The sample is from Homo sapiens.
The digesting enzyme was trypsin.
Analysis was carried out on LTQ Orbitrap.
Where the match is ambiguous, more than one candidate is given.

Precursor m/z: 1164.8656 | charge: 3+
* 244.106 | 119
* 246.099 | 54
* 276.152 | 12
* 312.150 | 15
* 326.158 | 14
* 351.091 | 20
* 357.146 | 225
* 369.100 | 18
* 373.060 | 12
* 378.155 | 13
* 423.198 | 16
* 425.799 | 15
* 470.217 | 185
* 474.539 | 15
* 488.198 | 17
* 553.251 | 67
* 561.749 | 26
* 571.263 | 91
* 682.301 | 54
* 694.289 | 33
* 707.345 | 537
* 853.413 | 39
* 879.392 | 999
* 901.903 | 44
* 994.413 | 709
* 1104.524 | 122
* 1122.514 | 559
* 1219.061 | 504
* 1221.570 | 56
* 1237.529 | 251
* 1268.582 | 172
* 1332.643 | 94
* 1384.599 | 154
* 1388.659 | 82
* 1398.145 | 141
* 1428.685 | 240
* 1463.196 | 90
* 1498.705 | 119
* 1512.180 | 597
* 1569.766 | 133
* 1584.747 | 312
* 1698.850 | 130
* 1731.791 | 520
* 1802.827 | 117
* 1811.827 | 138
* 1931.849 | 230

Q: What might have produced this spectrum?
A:
1. (+42.01)-ADQLTEEQVTEFKEAFSLFDKDGDGC(+57.02)ITTR - 0.99

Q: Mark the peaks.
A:
707.345,y6
879.392,y8
994.413,y9
1122.514,y10
561.749,y10++
1237.529,y11
1384.599,y12
1584.747,y14
1731.791,y15
1802.827,y16
901.903,y16++
1931.849,y17
1219.061,y21++
1268.582,y22++
1332.643,y23++
1512.180,y26++
357.146,b3
470.217,b4
571.263,b5
1104.524,y10-H2O
1388.659,y24-NH3++
553.251,b5-H2O
682.301,b6-H2O
488.198,internal-TEEQ

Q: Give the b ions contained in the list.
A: b3, b4 and b5.